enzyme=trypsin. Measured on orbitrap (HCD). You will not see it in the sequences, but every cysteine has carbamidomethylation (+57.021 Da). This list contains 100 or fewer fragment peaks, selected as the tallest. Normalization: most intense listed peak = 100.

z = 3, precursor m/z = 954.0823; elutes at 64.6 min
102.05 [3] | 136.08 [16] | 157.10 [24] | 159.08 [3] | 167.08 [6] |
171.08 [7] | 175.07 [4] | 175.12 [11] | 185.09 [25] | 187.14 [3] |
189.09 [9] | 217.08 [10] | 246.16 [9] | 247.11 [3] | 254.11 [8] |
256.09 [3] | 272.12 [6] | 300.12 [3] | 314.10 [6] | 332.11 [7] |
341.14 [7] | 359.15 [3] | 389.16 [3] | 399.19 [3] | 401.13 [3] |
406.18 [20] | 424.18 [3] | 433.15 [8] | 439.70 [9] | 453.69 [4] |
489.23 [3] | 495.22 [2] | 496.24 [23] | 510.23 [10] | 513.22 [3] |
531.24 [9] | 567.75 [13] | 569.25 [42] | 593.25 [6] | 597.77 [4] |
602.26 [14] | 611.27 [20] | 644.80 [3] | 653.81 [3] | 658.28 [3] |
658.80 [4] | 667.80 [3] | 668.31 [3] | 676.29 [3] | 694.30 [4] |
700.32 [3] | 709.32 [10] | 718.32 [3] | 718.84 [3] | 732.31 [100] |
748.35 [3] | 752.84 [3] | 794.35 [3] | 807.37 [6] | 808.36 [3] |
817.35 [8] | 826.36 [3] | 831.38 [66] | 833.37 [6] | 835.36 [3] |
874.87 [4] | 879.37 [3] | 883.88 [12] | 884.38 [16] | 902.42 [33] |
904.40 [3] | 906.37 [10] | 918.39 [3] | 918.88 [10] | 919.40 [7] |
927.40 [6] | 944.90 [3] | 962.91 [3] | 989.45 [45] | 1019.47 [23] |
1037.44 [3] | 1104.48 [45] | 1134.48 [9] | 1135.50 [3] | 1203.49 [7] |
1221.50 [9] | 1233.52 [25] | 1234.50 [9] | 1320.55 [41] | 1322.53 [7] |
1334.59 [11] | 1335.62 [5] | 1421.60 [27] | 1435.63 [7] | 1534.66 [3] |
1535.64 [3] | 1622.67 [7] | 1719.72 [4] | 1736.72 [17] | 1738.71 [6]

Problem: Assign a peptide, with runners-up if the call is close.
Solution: DKSSSTASM(+15.99)QLSSLTSEDSAVYYCAR
Probability correct: 0.90

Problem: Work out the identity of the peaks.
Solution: imm. E at 102.05, imm. Y at 136.08, AS internal at 159.08, ST-H2O internal at 171.08, SS internal at 175.07, y1 at 175.12, ST internal at 189.09, SE internal at 217.08, y2 at 246.16, SED-H2O internal at 314.10, SED internal at 332.11, y3-NH3 at 389.16, y3 at 406.18, TSED internal at 433.15, b11-H2O²⁺ at 567.75, y4 at 569.25, y5 at 732.31, y6 at 831.38, y7 at 902.42, b18-H2O²⁺ at 927.40, y8 at 989.45, y9 at 1104.48, b11-NH3 at 1135.50, y10 at 1233.52, y11 at 1320.55, y12 at 1421.60

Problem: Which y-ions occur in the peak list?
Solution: y1, y2, y3, y4, y5, y6, y7, y8, y9, y10, y11 and y12.

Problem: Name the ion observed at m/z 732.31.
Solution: The ion y5 gives the peak at m/z 732.31; it corresponds to the last 5 residues (YYCAR), charge 1+.

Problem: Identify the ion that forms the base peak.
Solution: m/z 732.31 is y5: the last 5 residues (YYCAR), charge 1+.

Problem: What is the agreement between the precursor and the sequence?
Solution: The deviation from the calculated m/z of 954.0919 is -10.1 ppm.